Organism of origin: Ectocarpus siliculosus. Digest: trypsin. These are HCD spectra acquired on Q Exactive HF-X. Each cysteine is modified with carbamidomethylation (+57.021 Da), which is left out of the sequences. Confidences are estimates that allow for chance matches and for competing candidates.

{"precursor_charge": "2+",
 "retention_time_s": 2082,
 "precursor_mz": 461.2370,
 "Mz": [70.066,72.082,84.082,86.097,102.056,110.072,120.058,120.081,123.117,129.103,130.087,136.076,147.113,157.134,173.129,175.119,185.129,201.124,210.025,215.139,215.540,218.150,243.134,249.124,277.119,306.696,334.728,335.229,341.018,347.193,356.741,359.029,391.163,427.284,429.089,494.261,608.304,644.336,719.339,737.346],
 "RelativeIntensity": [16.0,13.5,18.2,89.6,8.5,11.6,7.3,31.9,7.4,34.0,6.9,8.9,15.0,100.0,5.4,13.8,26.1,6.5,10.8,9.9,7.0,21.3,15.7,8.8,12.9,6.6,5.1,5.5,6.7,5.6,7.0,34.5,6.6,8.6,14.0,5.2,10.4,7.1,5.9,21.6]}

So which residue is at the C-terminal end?
Lysine, K.

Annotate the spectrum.
147.11: y1 +K
218.15: y2 +A
347.19: y3 +E
494.26: y4 +F
608.30: y5 +N
737.35: y6 +E
185.13: b2 +AL
129.10: y1-H2O
130.09: y1-NH3
201.12: y2-NH3
719.34: y6-H2O
157.13: a2
215.14: int(LE-CO)
243.13: int(LE)
249.12: int(FE-CO)
277.12: int(FE)
391.16: int(ENF)
84.08: imm. K-NH3
86.10: imm. L/I
102.06: imm. E
120.08: imm. F

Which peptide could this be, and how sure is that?
ALENFEAK (almost certain)

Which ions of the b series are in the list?
b2.

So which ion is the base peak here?
Assignment for m/z 157.134: a2, i.e. the first 2 residues (AL), charge 1+, minus CO.

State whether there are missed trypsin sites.
The peptide contains none.

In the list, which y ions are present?
y1, y2, y3, y4, y5 and y6.